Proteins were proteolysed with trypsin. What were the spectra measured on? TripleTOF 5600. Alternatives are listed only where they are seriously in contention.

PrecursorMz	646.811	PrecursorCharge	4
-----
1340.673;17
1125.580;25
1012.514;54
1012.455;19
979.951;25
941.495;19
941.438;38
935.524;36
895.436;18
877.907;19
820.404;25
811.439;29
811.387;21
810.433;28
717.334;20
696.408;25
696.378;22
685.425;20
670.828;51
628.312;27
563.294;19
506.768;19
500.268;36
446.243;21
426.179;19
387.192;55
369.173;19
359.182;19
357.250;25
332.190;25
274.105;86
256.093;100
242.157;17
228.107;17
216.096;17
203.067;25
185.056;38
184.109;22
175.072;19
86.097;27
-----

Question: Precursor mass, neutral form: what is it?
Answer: M = (m/z − 1.00728) × 4 = 2583.215 Da.

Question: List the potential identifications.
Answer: DSALIQMADGNQSQLAMNHLNGQK
Posterior probability: 0.99

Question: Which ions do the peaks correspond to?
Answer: 332.190: y3 +GQK, 446.243: y4 +N, 696.378: y6 +HL, 810.433: y7 +N, 1012.514: y9 +AM, 1125.580: y10 +L, 563.294: y10 2+, 1340.673: y12 +SQ, 670.828: y12 2+, 820.404: y15 2+ +GNQ, 877.907: y16 2+ +D, 203.067: b2 +DS, 274.105: b3 +A, 387.192: b4 +L, 500.268: b5 +I, 811.387: y15-H2O 2+, 185.056: b2-H2O, 256.093: b3-H2O, 369.173: b4-H2O, 175.072: a2, 216.096: QS internal, 86.097: imm. L/I, 811.439: y7 isotope

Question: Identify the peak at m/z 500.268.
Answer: Ion: b5. m/z: 500.268. Corresponds to the first 5 residues (DSALI), charge 1+.

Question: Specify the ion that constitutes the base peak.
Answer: That's b3-H2O at m/z 256.093, in other words the first 3 residues (DSA), charge 1+ after loss of water.

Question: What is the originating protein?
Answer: Polypyrimidine tract-binding protein 2 (PTBP2, Q9UKA9), residues 376 to 399.

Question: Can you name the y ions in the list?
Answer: y3, y4, y6, y7, y9, y10, y12, y15 and y16.